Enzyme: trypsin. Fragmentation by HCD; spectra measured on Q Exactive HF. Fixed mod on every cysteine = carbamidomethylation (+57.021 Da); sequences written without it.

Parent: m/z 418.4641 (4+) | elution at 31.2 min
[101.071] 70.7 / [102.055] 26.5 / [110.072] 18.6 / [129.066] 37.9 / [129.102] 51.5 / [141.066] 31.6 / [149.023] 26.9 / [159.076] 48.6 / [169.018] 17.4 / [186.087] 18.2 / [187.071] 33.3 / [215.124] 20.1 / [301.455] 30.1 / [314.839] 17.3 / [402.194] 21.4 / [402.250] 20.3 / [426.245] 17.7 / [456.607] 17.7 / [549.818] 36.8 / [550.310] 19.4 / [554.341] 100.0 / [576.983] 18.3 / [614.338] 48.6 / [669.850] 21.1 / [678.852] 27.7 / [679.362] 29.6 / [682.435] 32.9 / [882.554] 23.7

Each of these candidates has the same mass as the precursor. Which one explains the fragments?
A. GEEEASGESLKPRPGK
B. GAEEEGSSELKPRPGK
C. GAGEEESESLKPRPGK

Candidate C: GAGEEESESLKPRPGK. Series b and y, matched ions: 4 for A, 4 for B and 8 for C.

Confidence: very high, 99%
Labelled peaks:
101.071 → a2
102.055 → immonium E
129.066 → b2
129.102 → y1-H2O
159.076 → int GE-CO
186.087 → b3
187.071 → int GE
549.818 → y10++
554.341 → y5
614.338 → y11++
669.850 → y12-H2O++
678.852 → y12++
682.435 → y6
882.554 → y8